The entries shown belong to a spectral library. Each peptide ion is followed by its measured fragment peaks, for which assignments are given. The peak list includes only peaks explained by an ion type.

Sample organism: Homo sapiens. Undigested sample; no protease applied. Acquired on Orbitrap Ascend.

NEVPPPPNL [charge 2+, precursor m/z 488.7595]
[440.251:100] "y4"
[244.093:66] "b2"
[343.161:50] "b3"
[216.098:50] "a2"
[343.198:44] "y3"
[440.214:36] "b4"
[226.083:36] "b2-H2O"
[132.102:24] "y1"
[212.103:22] "int PN"
[229.119:16] "y2-NH3"
[309.156:14] "int PPN"
[325.151:11] "b3-H2O"
[326.134:10] "b3-NH3"
[326.172:10] "y3-NH3"
[197.129:10] "int VP"
[227.068:9] "b2-NH3"
[195.113:8] "int PP"
[423.223:8] "y4-NH3"
[169.134:7] "int VP-CO"
[167.118:7] "int PP-CO"
P(correct): 0.99